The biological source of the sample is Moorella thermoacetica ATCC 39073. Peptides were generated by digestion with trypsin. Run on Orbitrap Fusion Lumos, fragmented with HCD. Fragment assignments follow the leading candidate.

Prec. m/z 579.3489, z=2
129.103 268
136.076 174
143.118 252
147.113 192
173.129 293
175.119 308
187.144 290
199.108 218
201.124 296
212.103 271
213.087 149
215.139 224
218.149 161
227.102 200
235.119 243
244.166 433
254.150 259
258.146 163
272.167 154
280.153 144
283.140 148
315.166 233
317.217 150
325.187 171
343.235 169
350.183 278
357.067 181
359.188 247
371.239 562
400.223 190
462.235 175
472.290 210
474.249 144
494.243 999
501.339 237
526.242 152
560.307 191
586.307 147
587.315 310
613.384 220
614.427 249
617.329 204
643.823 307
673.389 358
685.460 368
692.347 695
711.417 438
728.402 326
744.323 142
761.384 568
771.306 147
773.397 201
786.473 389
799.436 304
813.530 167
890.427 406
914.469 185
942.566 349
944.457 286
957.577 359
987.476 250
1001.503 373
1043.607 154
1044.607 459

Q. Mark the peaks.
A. 147.113 (y1 +K), 218.149 (y2 +A), 317.217 (y3 +V), 501.339 (y5 +AI), 614.427 (y6 +I), 685.460 (y7 +A), 343.235 (y7++), 813.530 (y8 +Q), 957.577 (y10 +GS), 1044.607 (y11 +S), 201.124 (b2 +LS), 258.146 (b3 +G), 728.402 (b8), 129.103 (y1-H2O), 173.129 (a2), 400.223 (internal SQAI)

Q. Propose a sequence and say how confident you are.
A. LSGSQAIAIVAK (firm)
Likely also present: LPNIPHASVPDGLSDADNKPVR, charge 4, m/z 578.81; its peaks: 175.119 (y1), 325.187 (b3), 371.239 (y3), 613.384 (y5), 914.469 (y8), 1001.503 (y9)